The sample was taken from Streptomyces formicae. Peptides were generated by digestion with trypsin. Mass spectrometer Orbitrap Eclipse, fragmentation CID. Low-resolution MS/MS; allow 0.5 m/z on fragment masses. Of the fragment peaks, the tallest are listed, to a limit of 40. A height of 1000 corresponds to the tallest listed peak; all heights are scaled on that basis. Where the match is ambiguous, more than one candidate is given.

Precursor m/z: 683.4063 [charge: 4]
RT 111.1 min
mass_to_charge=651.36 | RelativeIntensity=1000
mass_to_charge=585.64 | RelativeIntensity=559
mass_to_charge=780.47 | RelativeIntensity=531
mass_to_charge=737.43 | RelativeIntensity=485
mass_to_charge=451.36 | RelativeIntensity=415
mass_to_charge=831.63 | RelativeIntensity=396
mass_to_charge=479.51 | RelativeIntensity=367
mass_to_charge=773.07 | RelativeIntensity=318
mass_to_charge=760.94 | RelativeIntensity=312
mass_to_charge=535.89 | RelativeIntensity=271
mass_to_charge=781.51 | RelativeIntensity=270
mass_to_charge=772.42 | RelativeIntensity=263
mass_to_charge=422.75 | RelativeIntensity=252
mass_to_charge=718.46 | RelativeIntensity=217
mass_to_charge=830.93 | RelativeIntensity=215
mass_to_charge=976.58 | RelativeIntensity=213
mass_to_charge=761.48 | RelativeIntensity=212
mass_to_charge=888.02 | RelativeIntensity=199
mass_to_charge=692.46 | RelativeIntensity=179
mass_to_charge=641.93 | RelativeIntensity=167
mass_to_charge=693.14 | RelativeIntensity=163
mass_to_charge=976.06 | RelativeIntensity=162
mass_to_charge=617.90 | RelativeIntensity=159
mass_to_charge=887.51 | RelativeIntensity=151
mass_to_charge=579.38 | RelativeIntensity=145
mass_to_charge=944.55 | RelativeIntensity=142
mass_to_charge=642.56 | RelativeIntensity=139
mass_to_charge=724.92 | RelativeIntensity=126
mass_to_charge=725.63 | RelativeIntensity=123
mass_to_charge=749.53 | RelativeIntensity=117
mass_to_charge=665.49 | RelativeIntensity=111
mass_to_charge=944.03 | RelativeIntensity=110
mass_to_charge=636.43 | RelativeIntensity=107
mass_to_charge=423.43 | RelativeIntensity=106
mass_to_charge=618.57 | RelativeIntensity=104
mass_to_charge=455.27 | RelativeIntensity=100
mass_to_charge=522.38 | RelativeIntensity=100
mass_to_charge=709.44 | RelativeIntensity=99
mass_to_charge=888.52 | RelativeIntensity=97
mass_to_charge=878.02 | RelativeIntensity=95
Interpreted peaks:
451.36 y1
522.38 y2
579.38 y3
636.43 y4
479.51 y7²⁺
535.89 y8²⁺
641.93 y10²⁺
692.46 y11²⁺
878.02 y14²⁺
976.06 y16²⁺
651.36 y16³⁺
709.44 b4
780.47 b5
976.58 b7
724.92 b11²⁺
830.93 b13²⁺
887.51 b14²⁺
944.03 b15²⁺
665.49 b10-H2O²⁺
585.64 y9²⁺ or y14³⁺
Sequences that fit:
1) [TMTpro]-AYLGAPVEEITLVLLHAGGAK[TMTpro] | 99%
PTMs: a TMTpro tag on the N-terminus and a TMTpro tag on K21
Calculated monoisotopic mass: 2729.5977 Da
Error: -0.6 ppm
Backbone bonds with an ion: 12 of 20
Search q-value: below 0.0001
Source protein: DNA polymerase III subunit delta (KY5_2680c, A0A291Q824)
Species: Streptomyces formicae